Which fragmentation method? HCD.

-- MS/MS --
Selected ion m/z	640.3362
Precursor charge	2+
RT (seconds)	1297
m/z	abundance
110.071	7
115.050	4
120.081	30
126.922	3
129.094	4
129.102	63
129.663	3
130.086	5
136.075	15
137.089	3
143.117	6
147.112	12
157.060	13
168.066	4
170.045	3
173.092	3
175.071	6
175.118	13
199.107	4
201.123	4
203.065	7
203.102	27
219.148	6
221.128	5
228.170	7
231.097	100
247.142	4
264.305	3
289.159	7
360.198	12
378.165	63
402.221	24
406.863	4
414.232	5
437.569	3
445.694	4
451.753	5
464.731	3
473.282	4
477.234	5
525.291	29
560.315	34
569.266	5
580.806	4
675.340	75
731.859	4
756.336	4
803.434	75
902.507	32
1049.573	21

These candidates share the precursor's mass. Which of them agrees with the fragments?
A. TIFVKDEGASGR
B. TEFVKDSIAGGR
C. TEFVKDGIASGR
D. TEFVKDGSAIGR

Choose B, TEFVKDSIAGGR. Compare the matched b and y ions: 1 for A, 15 for B, 12 for C and 12 for D.

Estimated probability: 99%
Fragment matches:
- y1, 175.12
- y3, 289.16
- y4, 360.20
- y5, 473.28
- y6, 560.32
- y7, 675.34
- y8, 803.43
- y8++, 402.22
- y9, 902.51
- y9++, 451.75
- y10, 1049.57
- y10++, 525.29
- b2, 231.10
- b3, 378.17
- b4, 477.23
- y11-H2O++, 580.81
- a2, 203.10
- internal GG, 115.05
- internal DS-CO, 175.07
- internal SI, 201.12
- internal DS, 203.07
- internal FV-CO, 219.15
- internal VK, 228.17
- internal FV, 247.14
- imm F, 120.08